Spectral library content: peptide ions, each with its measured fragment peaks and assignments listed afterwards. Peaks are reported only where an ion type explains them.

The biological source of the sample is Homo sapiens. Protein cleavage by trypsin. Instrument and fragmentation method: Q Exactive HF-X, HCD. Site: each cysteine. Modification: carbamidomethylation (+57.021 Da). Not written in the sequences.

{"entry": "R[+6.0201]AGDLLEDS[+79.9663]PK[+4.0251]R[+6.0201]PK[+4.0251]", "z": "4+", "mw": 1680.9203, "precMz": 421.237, "masses": [234.1661, 248.1907, 291.1866, 320.2463, 354.7558, 378.2210, 389.1868, 406.2144, 410.3131, 412.2699, 476.7917, 501.2867, 516.7744, 519.2984, 525.7780, 533.3339, 582.3223, 823.5355], "heights": [4, 11, 6, 6, 8, 4, 5, 100, 3, 9, 14, 4, 15, 47, 5, 19, 10, 4], "assignment": ["b2", "y2", "b3", "y5(2+)", "y6-H3PO4(2+)", "a4", "b4-NH3", "b4", "y3", "y7-H3PO4(2+)", "y8-H3PO4(2+)", "b5-H2O", "y8-H2O(2+)", "b5", "y8(2+)", "y9-H3PO4(2+)", "y9(2+)", "y7-H3PO4"]}
Est. probability: 0.99

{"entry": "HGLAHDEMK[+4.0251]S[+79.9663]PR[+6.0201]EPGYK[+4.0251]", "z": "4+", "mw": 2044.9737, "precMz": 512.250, "masses": [258.6368, 290.1615, 308.1705, 316.1511, 379.2095, 380.6727, 428.7500, 463.2630, 468.2777, 487.7559, 488.0067, 543.2990, 546.7643, 631.2978, 659.3602, 706.3622, 716.8724, 817.9095, 856.4963, 891.3789, 925.5146], "heights": [27, 9, 13, 41, 39, 28, 100, 23, 17, 60, 41, 15, 22, 12, 9, 18, 12, 10, 16, 10, 14], "assignment": ["b5(2+)", "b3-H2O", "b3", "b6(2+)", "b4", "b7(2+)", "y7(2+)", "y8-H3PO4(2+)", "y4", "p-H3PO4(4+)", "p-H3PO4(4+) iso1", "internal PR[+6.0201]EPG", "b10-H3PO4(2+)", "b6", "y11-H3PO4(2+)", "internal PR[+6.0201]EPGY", "y12-H3PO4(2+)", "b15-H3PO4(2+)", "y7", "b8", "y8-H3PO4"]}
Est. probability: 0.99

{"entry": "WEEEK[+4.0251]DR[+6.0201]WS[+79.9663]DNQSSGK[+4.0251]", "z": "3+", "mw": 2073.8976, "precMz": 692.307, "masses": [208.1594, 288.1344, 295.1913, 316.1292, 382.2238, 624.3278, 659.6445, 677.3069, 686.6273, 702.3693, 739.3572, 766.8822, 831.4041, 880.3948, 895.9288], "heights": [26, 36, 38, 45, 27, 45, 100, 22, 58, 32, 19, 26, 99, 32, 79], "assignment": ["y2", "a2", "y3", "b2", "y4", "y6", "p-H3PO4(3+)", "b10-H3PO4(2+)", "p-NH3(3+)", "y12-H3PO4(2+)", "y7", "y13-H3PO4(2+)", "y14-H3PO4(2+)", "y14(2+)", "y15-H3PO4(2+)"]}
Est. probability: 0.99

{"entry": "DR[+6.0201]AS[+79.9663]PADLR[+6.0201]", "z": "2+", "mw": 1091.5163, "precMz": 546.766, "masses": [261.1286, 277.1971, 278.1574, 294.2233, 418.2127, 440.2630, 489.2535, 497.7780, 577.3409, 586.3037, 701.3328, 717.3988, 799.3082], "heights": [4, 5, 4, 100, 32, 8, 9, 53, 24, 7, 42, 6, 18], "assignment": ["b2-NH3", "y2-NH3", "b2", "y2", "b4-H3PO4", "y8-H3PO4(2+)", "y8(2+)", "p-H3PO4(2+)", "y5", "b6-H3PO4", "b7-H3PO4", "y7-H3PO4", "b7"]}
Est. probability: 0.99